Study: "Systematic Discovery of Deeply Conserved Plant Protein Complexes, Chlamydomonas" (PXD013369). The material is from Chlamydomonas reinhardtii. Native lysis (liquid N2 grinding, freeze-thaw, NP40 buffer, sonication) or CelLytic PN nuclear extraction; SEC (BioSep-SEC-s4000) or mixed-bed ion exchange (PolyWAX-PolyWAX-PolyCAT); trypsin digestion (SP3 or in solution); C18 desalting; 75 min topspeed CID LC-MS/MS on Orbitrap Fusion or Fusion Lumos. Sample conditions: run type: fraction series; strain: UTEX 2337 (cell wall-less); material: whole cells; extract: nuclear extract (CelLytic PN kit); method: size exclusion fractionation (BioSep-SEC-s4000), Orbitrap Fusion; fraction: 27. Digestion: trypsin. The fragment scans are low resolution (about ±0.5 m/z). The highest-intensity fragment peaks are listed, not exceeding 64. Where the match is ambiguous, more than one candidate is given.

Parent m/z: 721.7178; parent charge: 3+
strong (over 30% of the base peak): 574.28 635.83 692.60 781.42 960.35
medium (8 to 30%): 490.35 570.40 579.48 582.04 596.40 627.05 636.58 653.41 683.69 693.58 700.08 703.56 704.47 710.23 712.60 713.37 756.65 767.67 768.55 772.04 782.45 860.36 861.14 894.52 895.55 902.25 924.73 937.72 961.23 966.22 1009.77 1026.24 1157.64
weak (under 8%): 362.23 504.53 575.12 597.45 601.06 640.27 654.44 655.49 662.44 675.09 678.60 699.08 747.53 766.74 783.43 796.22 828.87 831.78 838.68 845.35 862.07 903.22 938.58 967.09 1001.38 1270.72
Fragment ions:
596.40 y6
582.04 y11++
796.22 y14++ +EWL
831.78 y15++ +A
924.73 y17++ +EG
960.35 y18++ +A
1001.38 b9
860.36 y16++ or a8
597.45 y6 isotope
Suggested sequence: LMAEGAEWLNKPVQPPGLGR (prob. 90%)
Chemical formula: C97H155N27O27S
Calculated mass: 2162.1306 Da
Precursor error: +0.4 ppm
Bonds covered: 6 of 19
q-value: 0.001
Protein: acetyl-CoA carboxytransferase (CHLRE_12g519100v5, A8J646)
Observed mass: 2162.132 Da